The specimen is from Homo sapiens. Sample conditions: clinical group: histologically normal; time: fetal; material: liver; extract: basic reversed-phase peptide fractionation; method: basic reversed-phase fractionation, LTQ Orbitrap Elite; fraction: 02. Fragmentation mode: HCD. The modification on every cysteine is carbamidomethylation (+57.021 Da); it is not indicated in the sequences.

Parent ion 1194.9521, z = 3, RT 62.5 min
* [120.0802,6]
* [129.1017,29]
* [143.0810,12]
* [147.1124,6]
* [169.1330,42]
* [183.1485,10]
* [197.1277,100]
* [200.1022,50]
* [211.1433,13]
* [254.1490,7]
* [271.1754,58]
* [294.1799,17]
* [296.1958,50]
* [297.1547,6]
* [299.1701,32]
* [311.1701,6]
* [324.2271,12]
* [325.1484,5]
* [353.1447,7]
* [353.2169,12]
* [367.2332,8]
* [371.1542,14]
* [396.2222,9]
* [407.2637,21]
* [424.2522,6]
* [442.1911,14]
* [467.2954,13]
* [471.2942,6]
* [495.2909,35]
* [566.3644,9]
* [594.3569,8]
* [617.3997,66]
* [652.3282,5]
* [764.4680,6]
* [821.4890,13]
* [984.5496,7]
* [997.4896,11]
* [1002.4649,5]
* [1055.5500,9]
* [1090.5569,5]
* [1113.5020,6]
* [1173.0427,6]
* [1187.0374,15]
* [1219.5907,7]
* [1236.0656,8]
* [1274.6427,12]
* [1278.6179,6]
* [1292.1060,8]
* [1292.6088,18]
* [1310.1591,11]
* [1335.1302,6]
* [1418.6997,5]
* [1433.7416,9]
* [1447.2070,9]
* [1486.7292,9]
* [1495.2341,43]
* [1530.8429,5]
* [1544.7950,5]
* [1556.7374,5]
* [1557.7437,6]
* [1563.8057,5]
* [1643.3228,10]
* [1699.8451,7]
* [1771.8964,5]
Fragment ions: {"147.11": "y1", "294.18": "y2", "407.26": "y3", "617.40": "y5", "764.47": "y6", "821.49": "y7", "984.55": "y8", "1699.85": "y14", "1274.64": "y22++", "1310.16": "y23++", "1495.23": "y27++", "143.08": "b2", "200.10": "b3", "299.17": "b4", "396.22": "b5", "495.29": "b6", "594.36": "b7", "129.10": "y1-H2O", "1486.73": "y27-NH3++", "271.18": "a4", "467.30": "a6", "566.36": "a7", "254.15": "GVP internal", "296.20": "VPV internal", "324.23": "PII internal", "353.22": "GVPV internal", "371.15": "PGTD internal", "442.19": "PGTDA internal", "471.29": "FPII internal", "120.08": "immonium F"}
Likeliest peptide: AAGVPVVPGTDAPITSLHEAHEFSNTYGFPIIFK (firm, 99%)
Mods: none | Monoisotopic mass: 3581.8195 Da | Bonds covered: 16 of 33 | From protein: Pyruvate carboxylase, mitochondrial (PC, P11498) | Residues: 161-194 | Protein's organism: Homo sapiens | Measured neutral mass: 3581.834 Da | Residues the ladder does not order: P8-D11, P13-A20, H21-T26, P30-I31